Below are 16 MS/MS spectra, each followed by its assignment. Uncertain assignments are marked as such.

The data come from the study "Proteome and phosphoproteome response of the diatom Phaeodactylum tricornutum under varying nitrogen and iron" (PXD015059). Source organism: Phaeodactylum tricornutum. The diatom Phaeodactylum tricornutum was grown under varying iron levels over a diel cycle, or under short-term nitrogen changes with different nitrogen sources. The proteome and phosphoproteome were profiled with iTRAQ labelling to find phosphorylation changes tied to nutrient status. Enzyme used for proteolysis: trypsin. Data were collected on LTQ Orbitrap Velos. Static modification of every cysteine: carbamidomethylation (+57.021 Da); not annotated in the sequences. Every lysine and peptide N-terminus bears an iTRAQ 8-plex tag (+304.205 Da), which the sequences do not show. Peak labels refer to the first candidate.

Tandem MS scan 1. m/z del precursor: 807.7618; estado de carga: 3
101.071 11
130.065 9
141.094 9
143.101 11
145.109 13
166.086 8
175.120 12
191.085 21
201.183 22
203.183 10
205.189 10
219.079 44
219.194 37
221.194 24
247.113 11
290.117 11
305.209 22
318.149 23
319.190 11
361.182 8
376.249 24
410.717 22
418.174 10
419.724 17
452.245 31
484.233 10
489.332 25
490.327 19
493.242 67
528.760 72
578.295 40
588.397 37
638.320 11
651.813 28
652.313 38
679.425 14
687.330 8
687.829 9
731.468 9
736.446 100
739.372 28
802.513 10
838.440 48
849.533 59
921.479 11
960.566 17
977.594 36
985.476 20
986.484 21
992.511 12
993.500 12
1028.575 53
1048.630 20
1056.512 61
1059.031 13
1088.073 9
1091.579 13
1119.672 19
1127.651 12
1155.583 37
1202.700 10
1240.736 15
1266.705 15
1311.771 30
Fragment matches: y3 = 679.425, y4 = 736.446, y5 = 849.533, y6 = 977.594, y7 = 1048.630, y8 = 1119.672, y9 = 1266.705, b5 = 985.476, b6 = 1056.512, b7 = 1155.583, b14 2+ = 1088.073, y6-NH3 = 960.566, y9-CH4SO = 1202.700, int. M(+15.99)AA = 290.117, int. AVM(+15.99) = 318.149, int. M(+15.99)AAQ = 418.174, int. QLGK = 731.468, imm. Q = 101.071, b5 isotope = 986.484
Matches:
- M(+31.99)WTVMAVM(+15.99)AAQLGKVE (75%)
- MWTVM(+31.99)AVM(+15.99)AAQLGKVE (10%)
- MW(+31.99)TVMAVM(+15.99)AAQLGKVE (5%)

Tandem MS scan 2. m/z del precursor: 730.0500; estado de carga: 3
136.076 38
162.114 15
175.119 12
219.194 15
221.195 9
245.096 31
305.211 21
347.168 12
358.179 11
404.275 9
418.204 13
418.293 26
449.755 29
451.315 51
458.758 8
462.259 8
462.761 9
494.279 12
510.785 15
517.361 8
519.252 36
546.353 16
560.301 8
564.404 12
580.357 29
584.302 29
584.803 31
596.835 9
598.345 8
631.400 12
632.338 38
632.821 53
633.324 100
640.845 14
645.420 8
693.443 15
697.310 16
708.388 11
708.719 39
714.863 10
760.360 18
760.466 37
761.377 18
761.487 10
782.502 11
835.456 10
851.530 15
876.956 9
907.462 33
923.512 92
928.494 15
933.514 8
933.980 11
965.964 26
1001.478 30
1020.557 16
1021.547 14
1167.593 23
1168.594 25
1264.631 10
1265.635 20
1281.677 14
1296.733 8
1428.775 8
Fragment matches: y1 = 175.119, y3 = 347.168, y4 = 418.204, y5 = 519.252, y6 = 632.338, y8 = 907.462, y9 = 1020.557, y9 2+ = 510.785, y11 = 1264.631, y11 2+ = 632.821, b1 = 418.293, b2 = 546.353, b3 = 645.420, b5 = 923.512, b7 = 1167.593, int. P(+15.99)ML = 358.179, imm. Y = 136.076, whole tag = 305.211, y11 2+ isotope = 633.324, b7 isotope = 1168.594, y11 isotope = 1265.635
Matches:
- LQVDYP(+15.99)MLFQLTAGDR selected as M+1 (40%)
- LQVDYPM(+15.99)LFQ(+0.98)LTAGDR (30%)
- LQVDYPM(+15.99)LFQLTAGDR selected as M+1 (25%)

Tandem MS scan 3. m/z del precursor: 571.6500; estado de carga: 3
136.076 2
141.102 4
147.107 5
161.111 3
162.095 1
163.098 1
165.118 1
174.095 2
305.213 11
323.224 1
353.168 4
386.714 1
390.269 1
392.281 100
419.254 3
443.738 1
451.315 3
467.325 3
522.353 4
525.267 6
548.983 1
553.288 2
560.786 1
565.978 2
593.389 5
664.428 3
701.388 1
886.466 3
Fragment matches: y1 = 451.315, y2 = 522.353, y3 = 593.389, y4 = 664.428, b1 = 419.254, b4 = 701.388, b6 = 886.466, precursor-NH3 3+ = 565.978, imm. Y = 136.076, whole tag = 305.213
Matches:
- NPGQANYAAAK (90%)
Mass error: -10.8 ppm | Bond coverage: 7 of 10 | Cleavage: one end was not made by the enzyme

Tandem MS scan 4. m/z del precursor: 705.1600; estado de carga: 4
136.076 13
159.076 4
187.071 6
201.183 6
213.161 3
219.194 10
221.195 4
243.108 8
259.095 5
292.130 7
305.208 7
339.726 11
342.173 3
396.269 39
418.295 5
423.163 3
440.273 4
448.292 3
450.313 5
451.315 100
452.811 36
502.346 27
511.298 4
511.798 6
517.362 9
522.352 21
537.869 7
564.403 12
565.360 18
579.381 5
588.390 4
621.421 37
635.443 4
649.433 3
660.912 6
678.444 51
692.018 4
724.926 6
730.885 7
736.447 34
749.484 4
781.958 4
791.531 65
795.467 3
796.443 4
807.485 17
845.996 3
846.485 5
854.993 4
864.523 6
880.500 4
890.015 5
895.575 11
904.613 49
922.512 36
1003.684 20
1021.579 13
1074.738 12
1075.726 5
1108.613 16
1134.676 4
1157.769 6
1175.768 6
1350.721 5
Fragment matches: y1 = 451.315, y2 = 564.403, y3 = 621.421, y4 = 736.447, y5 = 807.485, y6 = 922.512, y7 = 1021.579, y7 2+ = 511.298, y8 = 1108.613, y10 = 1350.721, b2 = 565.360, b3 = 678.444, b4 = 791.531, b5 = 904.613, b6 = 1003.684, b8 = 1175.768, y11-H2O 2+ = 730.885, b8-H2O = 1157.769, int. DA-CO = 159.076, int. DA = 187.071, int. LV = 213.161, int. QN = 243.108, int. YQ = 292.130, imm. Y = 136.076, y7 2+ isotope = 511.798
Matches:
- FLLLLVATYQNQSVDADGLK selected as M+1 (95%)
Bond coverage: 15 of 19

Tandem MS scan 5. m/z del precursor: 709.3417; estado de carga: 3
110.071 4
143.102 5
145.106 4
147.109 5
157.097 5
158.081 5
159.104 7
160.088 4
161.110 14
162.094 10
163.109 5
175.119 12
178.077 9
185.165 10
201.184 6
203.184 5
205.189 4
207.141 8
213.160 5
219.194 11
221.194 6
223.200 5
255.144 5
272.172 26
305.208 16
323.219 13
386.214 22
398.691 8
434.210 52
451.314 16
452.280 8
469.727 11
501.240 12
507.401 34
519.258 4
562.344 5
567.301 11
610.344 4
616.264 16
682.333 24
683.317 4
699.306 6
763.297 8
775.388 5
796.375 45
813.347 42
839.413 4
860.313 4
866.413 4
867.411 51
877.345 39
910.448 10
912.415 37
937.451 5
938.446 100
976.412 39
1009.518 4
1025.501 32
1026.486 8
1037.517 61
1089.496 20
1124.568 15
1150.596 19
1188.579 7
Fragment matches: y1 = 175.119, y2 = 272.172, y3 = 386.214, y4 = 501.240, y5 = 616.264, y6 = 763.297, y7 = 877.345, y8 = 976.412, y9 = 1089.496, b1 = 452.280, b2 = 567.301, b3 = 682.333, b4 = 796.375, b5 = 867.411, b6 = 938.446, b7 = 1037.517, b8 = 1150.596, y2-NH3 = 255.144, y6-CH4SO = 699.306, y7-CH4SO = 813.347, y7-NH3 = 860.313, y8-CH4SO = 912.415, y9-CH4SO = 1025.501, y10-CH4SO = 1124.568, a5 = 839.413, a6 = 910.448, a7 = 1009.518, int. VI-CO = 185.165, int. VI = 213.160
Matches:
- FDDNAAVIVNM(+15.99)DN(+0.98)NPR (98%)
Mass error: -0.9 ppm | Bond coverage: 15 of 15

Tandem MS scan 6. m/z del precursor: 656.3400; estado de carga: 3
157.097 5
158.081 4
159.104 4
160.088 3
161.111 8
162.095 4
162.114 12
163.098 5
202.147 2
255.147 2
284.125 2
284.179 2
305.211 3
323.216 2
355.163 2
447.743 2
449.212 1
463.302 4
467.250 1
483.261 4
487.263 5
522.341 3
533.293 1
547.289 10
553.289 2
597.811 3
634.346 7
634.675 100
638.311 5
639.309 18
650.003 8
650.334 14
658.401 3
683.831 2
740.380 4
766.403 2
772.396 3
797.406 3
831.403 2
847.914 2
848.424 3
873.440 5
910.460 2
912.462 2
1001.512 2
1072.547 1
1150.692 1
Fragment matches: y5 = 487.263, y8 = 772.396, y9 = 873.440, y10 = 1001.512, y11 = 1072.547, b5 2+ = 447.743, b6 2+ = 483.261, b7 2+ = 547.289, b8 2+ = 597.811, b10 2+ = 683.831, b11 2+ = 740.380, b14 2+ = 847.914, y2-NH3 = 255.147, precursor-CH4SO 3+ = 634.675, precursor-H2O 3+ = 650.003, precursor-NH3 3+ = 650.334, whole tag = 305.211
Matches:
- RM(+15.99)GTQAQTDGIGSAPR selected as M+1 (99%)
Bond coverage: 7 of 15

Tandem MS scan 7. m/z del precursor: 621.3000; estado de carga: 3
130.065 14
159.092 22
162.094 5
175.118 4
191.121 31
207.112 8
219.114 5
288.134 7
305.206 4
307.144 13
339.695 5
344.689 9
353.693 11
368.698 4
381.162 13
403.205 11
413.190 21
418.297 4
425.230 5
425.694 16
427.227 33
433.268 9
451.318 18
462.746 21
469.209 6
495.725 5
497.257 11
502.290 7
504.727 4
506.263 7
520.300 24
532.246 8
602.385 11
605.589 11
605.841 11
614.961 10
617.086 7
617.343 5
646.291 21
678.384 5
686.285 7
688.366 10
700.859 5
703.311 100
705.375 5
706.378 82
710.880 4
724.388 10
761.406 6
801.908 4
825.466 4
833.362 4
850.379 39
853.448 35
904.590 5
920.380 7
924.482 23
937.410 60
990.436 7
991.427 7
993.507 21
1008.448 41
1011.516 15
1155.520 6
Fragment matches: y1 = 175.118, y3 = 403.205, y4 = 532.246, y5 = 646.291, y6 = 703.311, y7 = 850.379, y7 2+ = 425.694, y8 = 937.410, y8 2+ = 469.209, y9 = 1008.448, y9 2+ = 504.727, y10 = 1155.520, b2 = 433.268, b3 = 520.300, b4 = 706.378, b5 = 853.448, b6 = 924.482, b7 = 1011.516, y6-NH3 = 686.285, y7-NH3 = 833.362, y8-NH3 = 920.380, y9-H2O = 990.436, y9-NH3 = 991.427, y9-H2O 2+ = 495.725, b3-H2O = 502.290, b4-H2O = 688.366, b7-H2O = 993.507, a4 = 678.384, precursor-H2O 3+ = 614.961, int. FA = 219.114, imm. W = 159.092
Matches:
- GASWFASFGNENNR selected as M+1 (99%)
Bond coverage: 11 of 13

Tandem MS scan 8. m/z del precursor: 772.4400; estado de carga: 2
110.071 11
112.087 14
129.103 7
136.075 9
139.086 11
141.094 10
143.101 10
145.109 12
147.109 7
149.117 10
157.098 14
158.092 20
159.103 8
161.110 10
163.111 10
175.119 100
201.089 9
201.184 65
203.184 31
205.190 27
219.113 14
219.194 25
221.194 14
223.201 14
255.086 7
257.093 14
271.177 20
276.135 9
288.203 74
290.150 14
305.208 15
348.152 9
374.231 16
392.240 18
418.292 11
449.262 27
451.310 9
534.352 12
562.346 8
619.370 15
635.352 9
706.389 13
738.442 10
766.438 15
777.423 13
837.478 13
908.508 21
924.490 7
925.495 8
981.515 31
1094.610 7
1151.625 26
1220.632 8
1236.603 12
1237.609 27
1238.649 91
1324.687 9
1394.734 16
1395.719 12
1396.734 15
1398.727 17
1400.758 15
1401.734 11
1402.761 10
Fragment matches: y1 = 175.119, y2 = 288.203, y5 = 635.352, y6 = 706.389, y7 = 777.423, y8 = 924.490, y9 = 981.515, y10 = 1094.610, y11 = 1151.625, b1 = 392.240, b2 = 449.262, b3 = 562.346, b4 = 619.370, b5 = 766.438, b6 = 837.478, b7 = 908.508, y1-NH3 = 158.092, y2-NH3 = 271.177, a3 = 534.352, a5 = 738.442, int. GFA = 276.135, int. FAA = 290.150, int. FAE = 348.152, imm. R-NH3 = 112.087, y8 isotope = 925.495
Matches:
- SGLGFAAFAELR selected as M+1 (99%)
Bond coverage: 9 of 11

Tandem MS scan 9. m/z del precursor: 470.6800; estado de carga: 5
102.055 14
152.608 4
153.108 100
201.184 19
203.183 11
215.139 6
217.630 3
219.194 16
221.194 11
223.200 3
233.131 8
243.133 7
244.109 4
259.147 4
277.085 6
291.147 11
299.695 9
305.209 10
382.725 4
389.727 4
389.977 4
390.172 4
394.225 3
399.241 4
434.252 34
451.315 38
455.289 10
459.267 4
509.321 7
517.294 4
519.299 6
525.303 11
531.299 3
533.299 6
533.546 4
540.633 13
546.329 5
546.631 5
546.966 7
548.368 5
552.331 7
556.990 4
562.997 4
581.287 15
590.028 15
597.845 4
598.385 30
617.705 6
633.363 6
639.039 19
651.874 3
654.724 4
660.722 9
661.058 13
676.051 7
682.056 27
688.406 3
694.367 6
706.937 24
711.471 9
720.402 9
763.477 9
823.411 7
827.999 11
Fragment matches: y1 = 451.315, y2 = 598.385, y2 2+ = 299.695, y3 = 711.471, y5 2+ = 455.289, y9 2+ = 706.937, y10 2+ = 763.477, y10 3+ = 509.321, y11 2+ = 827.999, y11 3+ = 552.331, y12 3+ = 590.028, y13 3+ = 639.039, b1 = 434.252, b2 = 581.287, b3 = 694.367, b4 = 823.411, b8 2+ = 651.874, b9 2+ = 720.402, b11 3+ = 546.631, b13 3+ = 633.363, b2-CH4SO = 517.294, int. TL = 215.139, int. IE = 243.133, imm. E = 102.055, whole tag = 305.209, b11 3+ isotope = 546.966
Matches:
- EM(+15.99)IELPLRHPTLFK selected as M+1 (99%)
Bond coverage: 10 of 13

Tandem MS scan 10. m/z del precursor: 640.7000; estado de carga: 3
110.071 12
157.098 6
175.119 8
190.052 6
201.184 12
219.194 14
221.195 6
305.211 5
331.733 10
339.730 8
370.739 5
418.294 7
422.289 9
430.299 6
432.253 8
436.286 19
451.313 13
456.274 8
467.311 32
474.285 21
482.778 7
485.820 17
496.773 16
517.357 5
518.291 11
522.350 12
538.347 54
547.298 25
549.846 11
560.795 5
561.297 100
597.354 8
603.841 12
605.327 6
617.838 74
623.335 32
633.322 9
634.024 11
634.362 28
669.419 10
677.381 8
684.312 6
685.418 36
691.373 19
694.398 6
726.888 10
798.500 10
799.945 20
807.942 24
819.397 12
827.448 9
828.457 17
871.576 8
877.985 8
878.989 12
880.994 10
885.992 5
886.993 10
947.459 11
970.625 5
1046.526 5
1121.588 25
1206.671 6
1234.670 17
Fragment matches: y1 = 175.119, y4 = 518.291, y5 = 633.322, y6 = 819.397, y7 = 947.459, y8 = 1046.526, b5 = 871.576, b5 2+ = 436.286, b6 = 970.625, b6 2+ = 485.820, b7 2+ = 549.846, b4-H2O 2+ = 370.739, precursor-NH3 3+ = 634.024, whole tag = 305.211, precursor-NH3 3+ isotope = 634.362
Matches:
- RLSPLVQWDTIER selected as M+3 (75%)

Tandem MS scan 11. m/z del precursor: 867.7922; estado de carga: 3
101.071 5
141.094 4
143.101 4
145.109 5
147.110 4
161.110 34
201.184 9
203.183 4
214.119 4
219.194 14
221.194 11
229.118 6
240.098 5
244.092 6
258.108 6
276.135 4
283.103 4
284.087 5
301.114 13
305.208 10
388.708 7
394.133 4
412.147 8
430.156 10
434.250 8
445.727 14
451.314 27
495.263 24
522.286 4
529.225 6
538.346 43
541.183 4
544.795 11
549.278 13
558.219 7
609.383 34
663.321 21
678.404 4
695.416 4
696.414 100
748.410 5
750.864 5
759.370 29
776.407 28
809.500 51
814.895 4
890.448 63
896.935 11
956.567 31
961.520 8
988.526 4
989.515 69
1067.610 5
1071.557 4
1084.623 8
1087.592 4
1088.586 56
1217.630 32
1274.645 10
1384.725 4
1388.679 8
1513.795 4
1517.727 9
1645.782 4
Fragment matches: y1 = 451.314, y2 = 538.346, y3 = 609.383, y4 = 696.414, y5 = 809.500, y6 = 956.567, y7 = 1084.623, y10 = 1384.725, b1 = 434.250, b2 = 549.278, b3 = 663.321, b4 = 776.407, b5 = 890.448, b6 = 989.515, b7 = 1088.586, b8 = 1217.630, b9 = 1274.645, b10 = 1388.679, b11 = 1517.727, b12 = 1645.782, y4-H2O = 678.404, y7-NH3 = 1067.610, b4-NH3 = 759.370, b7-NH3 = 1071.557, a4 = 748.410, a6 = 961.520, int. NV = 214.119, int. VE = 229.118, int. EQ-H2O = 240.098, int. NE = 244.092, int. EQ = 258.108, int. QF = 276.135, int. EGN-H2O = 283.103, int. EGN = 301.114, int. EGNE = 430.156, imm. Q = 101.071, whole tag = 305.208
Matches:
- EDNINVVEGNEQFISASK (99%)
Mass error: +0.2 ppm | Bond coverage: 17 of 17 | Cleavage: one end was not made by the enzyme

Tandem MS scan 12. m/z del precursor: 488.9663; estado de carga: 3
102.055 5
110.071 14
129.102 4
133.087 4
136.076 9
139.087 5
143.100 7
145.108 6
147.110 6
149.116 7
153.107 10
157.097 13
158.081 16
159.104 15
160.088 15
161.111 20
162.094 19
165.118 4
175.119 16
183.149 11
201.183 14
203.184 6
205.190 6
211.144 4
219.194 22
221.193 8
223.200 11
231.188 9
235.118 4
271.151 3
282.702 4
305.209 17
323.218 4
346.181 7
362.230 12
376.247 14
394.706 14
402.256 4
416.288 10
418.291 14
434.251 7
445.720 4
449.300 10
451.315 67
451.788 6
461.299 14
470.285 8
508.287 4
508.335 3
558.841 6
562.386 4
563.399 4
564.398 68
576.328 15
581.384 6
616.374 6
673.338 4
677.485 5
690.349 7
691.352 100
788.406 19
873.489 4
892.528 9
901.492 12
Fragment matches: y1 = 451.315, y2 = 564.398, y2 2+ = 282.702, y3 = 677.485, b1 = 362.230, b2 = 461.299, b3 = 576.328, b4 = 691.352, b5 = 788.406, b6 = 901.492, b4-H2O = 673.338, a6 = 873.489, int. PI-CO = 183.149, int. PI = 211.144, whole tag = 305.209
Matches:
- GVN(+0.98)DPILK (99%)
Mass error: -2.6 ppm | Bond coverage: 7 of 7

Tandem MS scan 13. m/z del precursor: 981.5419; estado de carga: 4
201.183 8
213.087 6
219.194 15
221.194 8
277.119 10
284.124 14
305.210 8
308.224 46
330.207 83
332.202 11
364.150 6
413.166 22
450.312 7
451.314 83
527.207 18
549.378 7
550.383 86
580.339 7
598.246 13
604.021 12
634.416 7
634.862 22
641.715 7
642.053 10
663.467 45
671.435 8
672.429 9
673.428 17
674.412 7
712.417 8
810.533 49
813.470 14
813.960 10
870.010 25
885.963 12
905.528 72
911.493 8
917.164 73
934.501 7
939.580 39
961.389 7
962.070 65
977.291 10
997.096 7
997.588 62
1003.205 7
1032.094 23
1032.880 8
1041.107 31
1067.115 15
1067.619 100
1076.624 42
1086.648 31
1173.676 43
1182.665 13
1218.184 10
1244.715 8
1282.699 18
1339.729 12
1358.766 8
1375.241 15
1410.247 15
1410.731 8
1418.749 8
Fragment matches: y1 = 451.314, y2 = 550.383, y3 = 663.467, y4 = 810.533, y5 = 939.580, y6 = 1086.648, y7 = 1173.676, y8 = 1244.715, y9 = 1358.766, y13 2+ = 885.963, b6 2+ = 634.862, b9 2+ = 813.470, b10 2+ = 870.010, b11 2+ = 905.528, b12 2+ = 962.070, b13 2+ = 997.588, b14 2+ = 1041.107, b15 2+ = 1076.624, b17 2+ = 1182.665, b18 2+ = 1218.184, b19 2+ = 1282.699, b20 2+ = 1339.729, b21 2+ = 1375.241, b22 2+ = 1418.749, b14-H2O 2+ = 1032.094, b15-H2O 2+ = 1067.619, b22-NH3 2+ = 1410.247, int. PD = 213.087, int. FE = 277.119, int. APD = 284.124, int. SFE = 364.150, int. PDAE = 413.166, int. PDAEN = 527.207, int. PDAENA = 598.246, whole tag = 305.210
Matches:
- LDDSTKPLFLAIASAPDAENASFEFLVK selected as M+1 (99%)
Bond coverage: 19 of 27

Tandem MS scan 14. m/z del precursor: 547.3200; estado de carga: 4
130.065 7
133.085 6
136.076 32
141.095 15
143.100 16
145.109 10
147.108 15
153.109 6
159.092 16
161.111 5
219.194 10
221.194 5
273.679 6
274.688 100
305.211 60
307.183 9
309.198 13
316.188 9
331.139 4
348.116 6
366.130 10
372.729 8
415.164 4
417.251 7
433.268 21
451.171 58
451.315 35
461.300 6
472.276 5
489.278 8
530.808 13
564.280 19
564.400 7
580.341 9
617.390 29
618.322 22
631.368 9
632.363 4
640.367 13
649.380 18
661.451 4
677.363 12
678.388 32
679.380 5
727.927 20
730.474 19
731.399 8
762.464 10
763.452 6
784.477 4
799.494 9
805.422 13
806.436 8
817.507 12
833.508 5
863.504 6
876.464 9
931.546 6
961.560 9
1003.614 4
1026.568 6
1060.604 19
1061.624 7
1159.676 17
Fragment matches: y1 = 451.315, y2 2+ = 274.688, y3 = 661.451, y5 = 863.504, y6 = 1026.568, b1 = 433.268, b3 = 617.390, b4 = 730.474, b5 = 817.507, b7 = 1060.604, b8 = 1159.676, b5-H2O = 799.494, int. SWG = 331.139, int. YSD-H2O = 348.116, int. YSD = 366.130, imm. Y = 136.076, imm. W = 159.092, whole tag = 305.211
Matches:
- QLALSWGVYSDLPK selected as M+1 (99%)
Bond coverage: 10 of 13

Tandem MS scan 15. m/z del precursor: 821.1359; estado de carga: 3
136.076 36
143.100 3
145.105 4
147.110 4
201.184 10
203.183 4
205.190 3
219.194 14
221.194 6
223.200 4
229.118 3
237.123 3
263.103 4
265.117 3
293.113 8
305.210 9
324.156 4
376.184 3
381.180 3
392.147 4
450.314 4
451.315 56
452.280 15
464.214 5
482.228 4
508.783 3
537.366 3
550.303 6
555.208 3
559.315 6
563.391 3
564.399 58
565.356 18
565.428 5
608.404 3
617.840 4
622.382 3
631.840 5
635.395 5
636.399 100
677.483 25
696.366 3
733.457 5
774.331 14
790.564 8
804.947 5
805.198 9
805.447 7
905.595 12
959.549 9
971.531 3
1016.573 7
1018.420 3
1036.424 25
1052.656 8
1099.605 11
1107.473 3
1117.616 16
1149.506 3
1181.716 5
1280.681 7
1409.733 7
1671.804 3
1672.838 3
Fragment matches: y1 = 451.315, y2 = 564.399, y3 = 677.483, y4 = 790.564, y5 = 905.595, y6 = 1052.656, y7 = 1181.716, b1 = 452.280, b2 = 565.356, b3 = 636.399, b4 = 733.457, b6 = 959.549, b7 = 1016.573, b8 = 1117.616, b9 = 1280.681, b10 = 1409.733, b12 = 1671.804, b8-H2O = 1099.605, a2 = 537.366, a3 = 608.404, int. DL = 229.118, int. TY-CO = 237.123, int. FD = 263.103, int. TY = 265.117, int. YE = 293.113, int. PPQ(+0.98) = 324.156, int. FDL = 376.184, int. EFD = 392.147, int. YEFD = 555.208, imm. Y = 136.076, whole tag = 305.210
Matches:
- FLAPPQ(+0.98)GTYEFDLLIK (98%)
Mass error: +3.8 ppm | Bond coverage: 14 of 15

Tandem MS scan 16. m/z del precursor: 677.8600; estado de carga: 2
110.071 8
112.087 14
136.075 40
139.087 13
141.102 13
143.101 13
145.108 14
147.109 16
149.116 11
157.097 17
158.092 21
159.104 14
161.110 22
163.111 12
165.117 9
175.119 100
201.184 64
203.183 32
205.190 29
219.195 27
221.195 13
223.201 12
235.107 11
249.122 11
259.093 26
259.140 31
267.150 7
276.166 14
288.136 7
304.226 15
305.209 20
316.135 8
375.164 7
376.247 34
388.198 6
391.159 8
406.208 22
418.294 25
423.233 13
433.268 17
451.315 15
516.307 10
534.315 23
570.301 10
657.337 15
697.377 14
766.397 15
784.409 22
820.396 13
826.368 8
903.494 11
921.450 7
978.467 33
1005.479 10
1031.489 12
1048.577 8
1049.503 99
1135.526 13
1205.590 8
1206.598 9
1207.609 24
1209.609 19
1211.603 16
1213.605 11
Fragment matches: y1 = 175.119, y2 = 276.166, y3 = 423.233, y4 = 570.301, y5 = 657.337, y6 = 820.396, y7 = 921.450, y8 = 978.467, b1 = 376.247, b2 = 433.268, b3 = 534.315, b4 = 697.377, b5 = 784.409, y1-NH3 = 158.092, y2-NH3 = 259.140, y3-NH3 = 406.208, b3-H2O = 516.307, b5-H2O = 766.397, imm. R-NH3 = 112.087, imm. Y = 136.075, whole tag = 305.209
Matches:
- AGTYSFFTR selected as M+1 (99%)
Bond coverage: 8 of 8